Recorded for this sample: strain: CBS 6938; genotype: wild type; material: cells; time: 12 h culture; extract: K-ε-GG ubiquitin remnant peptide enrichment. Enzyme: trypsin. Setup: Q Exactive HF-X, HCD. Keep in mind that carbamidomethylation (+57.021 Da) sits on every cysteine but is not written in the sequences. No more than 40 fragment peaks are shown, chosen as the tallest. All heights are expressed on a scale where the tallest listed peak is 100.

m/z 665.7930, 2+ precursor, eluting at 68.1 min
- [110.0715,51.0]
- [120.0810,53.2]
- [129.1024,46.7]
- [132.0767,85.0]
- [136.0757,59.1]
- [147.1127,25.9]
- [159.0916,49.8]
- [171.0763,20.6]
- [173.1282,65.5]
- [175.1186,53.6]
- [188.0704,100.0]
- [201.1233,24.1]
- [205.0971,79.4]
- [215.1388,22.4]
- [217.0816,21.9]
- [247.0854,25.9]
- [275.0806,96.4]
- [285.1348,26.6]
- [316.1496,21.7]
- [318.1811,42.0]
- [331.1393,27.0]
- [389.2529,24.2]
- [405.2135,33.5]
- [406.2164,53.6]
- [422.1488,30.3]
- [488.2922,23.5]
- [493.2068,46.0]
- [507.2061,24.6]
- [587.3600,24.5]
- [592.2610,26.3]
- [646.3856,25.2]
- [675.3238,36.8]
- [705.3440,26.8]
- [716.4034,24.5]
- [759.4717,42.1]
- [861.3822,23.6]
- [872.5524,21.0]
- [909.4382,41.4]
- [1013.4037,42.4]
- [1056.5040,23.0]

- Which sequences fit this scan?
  {"NCFPHHGYIW": "99%"}

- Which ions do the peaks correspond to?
  205.0971 y1 +W | 318.1811 y2 +I | 675.3238 y5 +HGY | 909.4382 y7 +PH | 1056.5040 y8 +F | 275.0806 b2 +NC | 422.1488 b3 +F | 1013.4037 b8 | 507.2061 b8^2 | 247.0854 a2 | 592.2610 PHHGY internal | 705.3440 PHHGYI internal | 110.0715 imm(H) | 120.0810 imm(F) | 136.0757 imm(Y) | 159.0916 imm(W)

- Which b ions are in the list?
  b2, b3 and b8.

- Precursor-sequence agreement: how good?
  Calc. m/z 665.7929, error +0.1 ppm.